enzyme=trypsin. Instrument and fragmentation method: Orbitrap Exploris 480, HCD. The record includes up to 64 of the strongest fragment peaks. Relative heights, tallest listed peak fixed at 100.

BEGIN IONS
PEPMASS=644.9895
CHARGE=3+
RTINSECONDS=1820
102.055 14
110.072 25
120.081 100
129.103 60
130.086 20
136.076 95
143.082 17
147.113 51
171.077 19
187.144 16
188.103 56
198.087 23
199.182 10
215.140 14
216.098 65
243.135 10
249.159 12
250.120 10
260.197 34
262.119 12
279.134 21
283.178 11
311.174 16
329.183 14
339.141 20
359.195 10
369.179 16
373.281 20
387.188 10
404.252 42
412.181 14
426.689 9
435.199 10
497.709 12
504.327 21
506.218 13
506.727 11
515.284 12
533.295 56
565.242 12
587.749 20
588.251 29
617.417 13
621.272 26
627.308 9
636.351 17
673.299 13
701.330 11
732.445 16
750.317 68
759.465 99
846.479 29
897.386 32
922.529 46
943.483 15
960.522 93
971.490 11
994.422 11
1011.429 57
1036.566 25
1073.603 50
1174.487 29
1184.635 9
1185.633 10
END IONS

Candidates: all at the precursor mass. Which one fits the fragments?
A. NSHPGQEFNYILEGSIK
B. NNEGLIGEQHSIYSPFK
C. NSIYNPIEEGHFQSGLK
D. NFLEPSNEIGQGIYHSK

A (NSHPGQEFNYILEGSIK).

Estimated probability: 0.99
Ion assignments: 102.055 = immonium E, 110.072 = immonium H, 120.081 = immonium F, 129.103 = y1-H2O, 130.086 = y1-NH3, 136.076 = immonium Y, 147.113 = y1, 215.140 = int. LE-CO, 243.135 = int. LE, 260.197 = y2, 262.119 = int. FN, 339.141 = b3, 387.188 = int. LEGS, 404.252 = y4, 412.181 = int. PGQE, 497.709 = b9-NH3(2+), 506.218 = b9(2+), 515.284 = y5-H2O, 533.295 = y5, 587.749 = b10(2+), 621.272 = b6, 673.299 = int. PGQEFN, 750.317 = b7, 759.465 = y7, 897.386 = b8, 922.529 = y8, 1011.429 = b9, 1036.566 = y9, 1174.487 = b10